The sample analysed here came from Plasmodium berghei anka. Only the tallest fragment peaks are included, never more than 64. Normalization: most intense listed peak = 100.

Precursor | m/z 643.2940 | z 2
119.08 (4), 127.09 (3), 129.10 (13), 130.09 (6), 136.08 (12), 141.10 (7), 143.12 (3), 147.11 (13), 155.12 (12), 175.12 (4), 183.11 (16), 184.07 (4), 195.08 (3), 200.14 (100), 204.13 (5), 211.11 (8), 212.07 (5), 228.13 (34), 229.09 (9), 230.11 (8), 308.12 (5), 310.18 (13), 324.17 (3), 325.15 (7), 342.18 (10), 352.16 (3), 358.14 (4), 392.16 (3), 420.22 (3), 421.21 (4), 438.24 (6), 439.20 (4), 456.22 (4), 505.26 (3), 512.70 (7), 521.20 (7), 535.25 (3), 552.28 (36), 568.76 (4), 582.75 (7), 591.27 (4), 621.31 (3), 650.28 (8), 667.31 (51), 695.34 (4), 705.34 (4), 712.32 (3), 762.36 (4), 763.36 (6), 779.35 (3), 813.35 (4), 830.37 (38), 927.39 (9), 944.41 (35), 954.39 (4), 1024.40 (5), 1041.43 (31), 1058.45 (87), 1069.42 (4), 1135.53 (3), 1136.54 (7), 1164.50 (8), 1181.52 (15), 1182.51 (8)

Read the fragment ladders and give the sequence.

The precursor, m/z 643.2940 with charge state 2+, has neutral mass 1284.573 Da.

The y ions, taken from the C-terminus, build up from water plus a proton (19.018):
y1 147.11: +128.09 = K
y2 310.18: +163.07 = Y
y3 438.24: +128.06 = Q
y4 552.28: +114.04 = N
y5 667.31: +115.03 = a gap consistent with D
y6 830.37: +163.06 = Y
y7 944.41: +114.04 = N
y8 1058.45: +114.04 = N
Delta mass, final y ion to intact peptide (MH+): 227.13 = maybe A + R, or L/I + N, or Q + V; order not shown

We read the b series from the N-terminus, starting from a proton (1.007):
b2 228.13: +227.12 = maybe A + R, or L/I + N, or Q + V; order not shown
b3 342.18: +114.05 = N
b4 456.22: +114.04 = N

Sequence with mass gaps: [gap 227.12]NNY[gap 115.03]NQYK.

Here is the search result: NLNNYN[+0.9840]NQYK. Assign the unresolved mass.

227.12 = NL (calculated 227.127)
115.03 = N[+0.9840] (calculated 115.027)
Peptide mass: 1284.573 Da (calculated).

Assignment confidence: 85%
Runners-up: NLNNYNN[+0.9840]QYK (confidence 10%)
Peak identities (first sequence): 147.11 -> y1 +K | 310.18 -> y2 +Y | 438.24 -> y3 +Q | 552.28 -> y4 +N | 667.31 -> y5 +N[+0.9840] | 830.37 -> y6 +Y | 944.41 -> y7 +N | 1058.45 -> y8 +N | 228.13 -> b2 +NL | 342.18 -> b3 +N | 456.22 -> b4 +N | 129.10 -> y1-H2O | 130.09 -> y1-NH3 | 420.22 -> y3-H2O | 421.21 -> y3-NH3 | 535.25 -> y4-NH3 | 650.28 -> y5-NH3 | 813.35 -> y6-NH3 | 927.39 -> y7-NH3 | 1041.43 -> y8-NH3 | 211.11 -> b2-NH3 | 324.17 -> b3-H2O | 325.15 -> b3-NH3 | 439.20 -> b4-NH3 | 200.14 -> a2 | 229.09 -> internal-NN | 358.14 -> internal-N[+0.9840]NQ | 392.16 -> internal-NNY | 521.20 -> internal-YN[+0.9840]NQ | 136.08 -> immonium Y